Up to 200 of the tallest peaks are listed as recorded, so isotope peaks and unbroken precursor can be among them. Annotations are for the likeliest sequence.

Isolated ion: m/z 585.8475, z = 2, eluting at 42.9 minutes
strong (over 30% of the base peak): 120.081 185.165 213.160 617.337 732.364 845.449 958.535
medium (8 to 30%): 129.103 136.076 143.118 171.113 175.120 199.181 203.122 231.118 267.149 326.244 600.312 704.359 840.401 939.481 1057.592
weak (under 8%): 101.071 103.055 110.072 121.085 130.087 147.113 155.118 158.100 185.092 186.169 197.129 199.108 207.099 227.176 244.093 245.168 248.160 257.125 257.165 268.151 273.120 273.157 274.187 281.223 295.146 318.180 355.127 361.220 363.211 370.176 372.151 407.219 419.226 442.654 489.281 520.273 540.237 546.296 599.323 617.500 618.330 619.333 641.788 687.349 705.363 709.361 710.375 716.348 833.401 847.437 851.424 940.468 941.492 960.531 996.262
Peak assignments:
ion	m/z
y1 +R	175.120
y2 +V	274.187
y3 +S	361.220
y4 +Q	489.281
y5 +Q	617.337
y6 +D	732.364
y7 +I	845.449
y8 +L	958.535
y9 +V	1057.592
b2 +IV	213.160
b3 +L	326.244
y5-H2O	599.323
y5-NH3	600.312
a2	185.165
int LI-CO	199.181
int LI	227.176
int DQ	244.093
int QQ	257.125
int DQQ	372.151
Q immonium	101.071
a2 M+1	186.169
Sequence: IVLIDQQSVR (prob. 99%)
Monoisotopic mass: 1169.6768 Da | Mass error: +3.1 ppm | Bonds covered: 9 of 9 | Order not fixed by the main ion series: none
Likely interfering peptide: AVFFSPTGNTK (2+), giving y1 147.113, b2 171.113, y2 248.160, b3 318.180, y4 419.226, y5 520.273, y7 704.359, y8 851.424

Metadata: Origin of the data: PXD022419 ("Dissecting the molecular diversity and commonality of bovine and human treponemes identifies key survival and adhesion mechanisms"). Experimental condition: organism: Treponema sp. T19; material: cell pellet. Protease: trypsin. The data come from Q Exactive.